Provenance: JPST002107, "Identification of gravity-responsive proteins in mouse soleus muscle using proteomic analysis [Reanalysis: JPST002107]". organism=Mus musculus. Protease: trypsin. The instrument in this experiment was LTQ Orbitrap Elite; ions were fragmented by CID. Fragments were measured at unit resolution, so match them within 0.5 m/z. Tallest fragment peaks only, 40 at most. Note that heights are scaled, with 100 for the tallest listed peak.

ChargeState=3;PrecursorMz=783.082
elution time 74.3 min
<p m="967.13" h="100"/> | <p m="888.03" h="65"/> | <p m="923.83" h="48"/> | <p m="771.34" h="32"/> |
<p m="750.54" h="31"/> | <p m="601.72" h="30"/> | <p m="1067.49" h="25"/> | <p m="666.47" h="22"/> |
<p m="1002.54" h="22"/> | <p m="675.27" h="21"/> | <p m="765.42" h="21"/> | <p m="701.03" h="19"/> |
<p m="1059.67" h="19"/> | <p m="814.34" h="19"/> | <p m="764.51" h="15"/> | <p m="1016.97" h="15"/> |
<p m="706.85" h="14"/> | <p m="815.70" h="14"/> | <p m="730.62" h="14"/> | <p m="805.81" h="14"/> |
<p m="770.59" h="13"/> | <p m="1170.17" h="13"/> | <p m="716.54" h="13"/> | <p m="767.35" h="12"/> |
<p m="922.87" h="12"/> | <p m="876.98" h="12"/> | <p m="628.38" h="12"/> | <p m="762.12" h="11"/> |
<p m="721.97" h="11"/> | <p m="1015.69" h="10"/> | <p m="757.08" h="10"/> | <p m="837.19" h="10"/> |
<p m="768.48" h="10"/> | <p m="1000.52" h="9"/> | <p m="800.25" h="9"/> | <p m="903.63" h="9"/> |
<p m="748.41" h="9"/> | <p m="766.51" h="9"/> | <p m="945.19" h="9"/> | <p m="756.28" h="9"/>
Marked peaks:
716.54 y6
1016.97 y18^2+
1067.49 y19^2+ +T
750.54 y20^3+ +N
748.41 b6
1015.69 b9 +PGL
767.35 b14^2+
Suggested sequence: VNTNYRPGLPFSGQ(+0.98)VLLVDEK
Estimated confidence: 0.15
Not ruled out: VNTN(+0.98)YRPGLPFSGQVLLVDEK (0.10); VN(+0.98)TNYRPGLPFSGQVLLVDEK (0.05)
Observed mass: 2346.224 Da